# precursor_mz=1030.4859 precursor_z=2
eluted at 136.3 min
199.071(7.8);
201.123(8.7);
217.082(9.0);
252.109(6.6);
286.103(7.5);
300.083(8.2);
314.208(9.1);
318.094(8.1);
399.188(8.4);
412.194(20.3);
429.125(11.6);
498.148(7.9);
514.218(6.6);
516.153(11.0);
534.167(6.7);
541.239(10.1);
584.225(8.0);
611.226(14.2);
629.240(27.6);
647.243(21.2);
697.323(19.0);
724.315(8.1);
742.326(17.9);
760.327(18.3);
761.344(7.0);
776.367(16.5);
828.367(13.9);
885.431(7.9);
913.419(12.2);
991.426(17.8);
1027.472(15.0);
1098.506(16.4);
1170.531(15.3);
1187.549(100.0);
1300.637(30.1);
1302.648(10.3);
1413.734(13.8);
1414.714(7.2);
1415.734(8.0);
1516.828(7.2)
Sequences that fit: {"DDSESLLLPVYMGVEHNAA": 0.99}
Modified residues: none; Molecular formula: C89H138N22O32S; Precursor error: +0.2 ppm; Backbone bonds with an ion: 10 of 18; Source protein: Major outer membrane protein (Bd0427, Q6MQN4); Residues: 261-279; Organism: Bdellovibrio bacteriovorus; Measured neutral mass: 2058.957 Da; Termini: one end was not made by the enzyme; Order not fixed by the main ion series: D1-S3, E4-S5, P9-V10, G13-V14, H16-A19
Fragment matches: 1187.55 -> y11, 1300.64 -> y12, 629.24 -> b6-H2O, 647.24 -> b6, 412.19 -> y4, 697.32 -> y7, 760.33 -> b7, 742.33 -> b7-H2O, 991.43 -> y9, 1170.53 -> y11-NH3, 828.37 -> y8, 1413.73 -> y13, 429.13 -> b4-H2O, 516.15 -> b5-H2O, 541.24 -> y5, 314.21 -> internal-SLL, 217.08 -> internal-SE, 201.12 -> internal-SL, 300.08 -> b3-H2O, 318.09 -> b3, 199.07 -> internal-SE-H2O, 534.17 -> b5, 252.11 -> internal-HN

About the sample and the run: Conditions of this sample: organism: Bdellovibrio bacteriovorus; material: cells; extract: whole cell extract; method: Q Exactive, HCD, 120 min gradient. The proteins underwent trypsin digestion. Fragmentation by HCD.